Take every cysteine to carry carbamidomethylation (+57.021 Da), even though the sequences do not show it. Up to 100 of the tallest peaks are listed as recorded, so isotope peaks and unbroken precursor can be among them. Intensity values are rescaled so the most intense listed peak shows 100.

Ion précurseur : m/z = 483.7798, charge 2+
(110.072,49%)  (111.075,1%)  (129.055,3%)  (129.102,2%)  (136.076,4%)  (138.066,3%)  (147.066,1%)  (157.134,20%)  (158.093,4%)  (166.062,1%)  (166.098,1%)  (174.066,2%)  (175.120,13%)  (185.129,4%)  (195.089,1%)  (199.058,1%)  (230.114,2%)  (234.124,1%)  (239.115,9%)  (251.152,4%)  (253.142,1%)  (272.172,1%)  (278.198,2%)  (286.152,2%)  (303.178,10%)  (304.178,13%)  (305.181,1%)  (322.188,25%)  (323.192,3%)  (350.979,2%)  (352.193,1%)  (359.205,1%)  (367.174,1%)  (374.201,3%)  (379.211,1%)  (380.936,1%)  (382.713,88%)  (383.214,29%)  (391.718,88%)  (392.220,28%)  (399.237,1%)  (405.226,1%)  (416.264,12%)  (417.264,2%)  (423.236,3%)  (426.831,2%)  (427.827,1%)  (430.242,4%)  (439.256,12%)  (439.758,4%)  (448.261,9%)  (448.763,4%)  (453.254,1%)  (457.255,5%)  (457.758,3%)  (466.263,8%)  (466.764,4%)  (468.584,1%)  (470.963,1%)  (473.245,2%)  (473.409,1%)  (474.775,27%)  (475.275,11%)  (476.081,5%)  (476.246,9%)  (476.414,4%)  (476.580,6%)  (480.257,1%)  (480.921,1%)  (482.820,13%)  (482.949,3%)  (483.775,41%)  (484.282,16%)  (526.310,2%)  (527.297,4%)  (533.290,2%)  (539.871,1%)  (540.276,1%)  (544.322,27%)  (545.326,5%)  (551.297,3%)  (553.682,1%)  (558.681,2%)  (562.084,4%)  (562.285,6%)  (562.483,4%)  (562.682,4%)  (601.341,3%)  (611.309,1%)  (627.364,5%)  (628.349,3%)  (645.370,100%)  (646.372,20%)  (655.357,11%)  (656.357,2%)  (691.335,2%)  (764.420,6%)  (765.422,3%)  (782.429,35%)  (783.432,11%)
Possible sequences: {"ALHTQIGAR": 0.99}
Monoisotopic mass: 965.5407 Da | Precursor mass error: +4.5 ppm | Matched intensity: 77%
Annotated peaks:
Imm-H	110.072
Imm-H M+1	111.075
a2	157.134
y1-17	158.093
y1	175.120
b2	185.129
int(TQ)	230.114
int(HT)	239.115
int(LH)	251.152
y3-17	286.152
y3	303.178
b3-18	304.178
b3-18 M+1	305.181
b3	322.188
b3 M+1	323.192
int(HTQ)	367.174
y7-18^2	382.713
y7-18^2 M+1	383.214
y7^2	391.718
y7^2 M+1	392.220
y4-17	399.237
b4-18	405.226
y4	416.264
y4 M+1	417.264
b4	423.236
y8-18^2	439.256
y8-18^2 M+1	439.758
y8^2	448.261
y8^2 M+1	448.763
precursor-18^2	474.775
precursor-18^2 M+1	475.275
int(LHTQ)	480.257
y5-17	527.297
b5-18	533.290
y5	544.322
y5 M+1	545.326
b5	551.297
y6-18	627.364
y6-17	628.349
y6	645.370
y6 M+1	646.372
y7-18	764.420
y7-18 M+1	765.422
y7	782.429
y7 M+1	783.432

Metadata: This one is from Homo sapiens. The spectra were recorded with HCD fragmentation.